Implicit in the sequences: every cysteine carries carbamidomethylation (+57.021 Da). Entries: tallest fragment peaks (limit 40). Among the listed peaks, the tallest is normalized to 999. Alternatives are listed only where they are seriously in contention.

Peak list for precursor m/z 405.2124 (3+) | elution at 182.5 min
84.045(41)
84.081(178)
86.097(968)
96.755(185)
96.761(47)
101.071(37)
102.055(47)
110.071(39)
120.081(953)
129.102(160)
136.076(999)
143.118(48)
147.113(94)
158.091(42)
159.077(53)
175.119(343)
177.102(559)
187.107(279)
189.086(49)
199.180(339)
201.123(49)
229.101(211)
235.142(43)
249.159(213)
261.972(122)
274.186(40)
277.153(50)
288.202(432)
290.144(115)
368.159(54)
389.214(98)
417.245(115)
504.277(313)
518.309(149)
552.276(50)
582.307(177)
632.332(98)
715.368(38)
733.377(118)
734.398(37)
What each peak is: y1 = 175.119, y2 = 288.202, y3 = 417.245, y4 = 504.277, y6 = 632.332, y7 = 733.377, b3 = 368.159, y1-NH3 = 158.091, y7-H2O = 715.368, a2 = 177.102, internal-TG = 159.077, internal-YL-CO = 249.159, internal-YL = 277.153, immonium E-H2O = 84.045, immonium L/I = 86.097, immonium E = 102.055, immonium F = 120.081, immonium Y = 136.076
Rank 1: GFYLTGASELR
P(correct): 99%
Modifications: none
Calculated monoisotopic mass: 1212.6139 Da
Precursor mass error: +1.2 ppm
Backbone bonds with an ion: 7 of 10
Neutral mass: 1212.615 Da
Stretches of unproven order: G1-Y3, G6-A7

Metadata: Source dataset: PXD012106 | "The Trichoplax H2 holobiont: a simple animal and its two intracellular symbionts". Sample: Trichoplax sp. H2. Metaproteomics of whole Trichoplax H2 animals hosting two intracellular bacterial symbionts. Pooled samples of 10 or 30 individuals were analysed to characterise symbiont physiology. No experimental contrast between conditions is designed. Sample details: material: whole animals. Digest: trypsin. Peptides were fragmented with HCD and the spectra were recorded on Q Exactive.